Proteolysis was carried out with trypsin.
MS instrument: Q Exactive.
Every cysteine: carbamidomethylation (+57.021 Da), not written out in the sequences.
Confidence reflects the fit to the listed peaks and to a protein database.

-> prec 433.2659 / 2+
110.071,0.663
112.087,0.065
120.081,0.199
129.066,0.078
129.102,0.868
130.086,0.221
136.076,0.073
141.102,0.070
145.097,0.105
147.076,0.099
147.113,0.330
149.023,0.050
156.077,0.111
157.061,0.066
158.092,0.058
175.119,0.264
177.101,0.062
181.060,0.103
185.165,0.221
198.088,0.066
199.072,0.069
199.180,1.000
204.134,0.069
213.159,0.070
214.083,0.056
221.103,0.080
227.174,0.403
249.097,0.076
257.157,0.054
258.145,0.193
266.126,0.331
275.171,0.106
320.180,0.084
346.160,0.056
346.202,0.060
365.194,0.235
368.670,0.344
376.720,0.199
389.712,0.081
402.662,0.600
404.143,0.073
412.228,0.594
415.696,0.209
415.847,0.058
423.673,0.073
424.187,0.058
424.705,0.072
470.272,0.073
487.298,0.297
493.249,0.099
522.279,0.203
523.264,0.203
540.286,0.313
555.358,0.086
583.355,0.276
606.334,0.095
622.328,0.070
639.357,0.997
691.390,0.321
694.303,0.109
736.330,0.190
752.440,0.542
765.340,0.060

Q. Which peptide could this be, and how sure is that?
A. ILVQHQK [99%]

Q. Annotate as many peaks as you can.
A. 199.18 (a2), 639.36 (y5), 129.10 (y1-H2O), 110.07 (immonium H), 412.23 (y3), 752.44 (y6), 227.17 (b2), 147.11 (y1), 540.29 (y4), 365.19 (internal VQH), 185.17 (internal LV-CO), 130.09 (y1-NH3), 523.26 (y4-NH3), 522.28 (y4-H2O), 376.72 (y6²⁺), 258.15 (y2-NH3), 275.17 (y2), 493.25 (internal VQHQ), 320.18 (y5²⁺), 213.16 (internal LV), 622.33 (y5-NH3), 257.16 (y2-H2O)

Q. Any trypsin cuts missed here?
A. No site was missed.

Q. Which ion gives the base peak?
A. For m/z 199.180, the assignment is a2: the first 2 residues (IL), charge 1+, minus CO.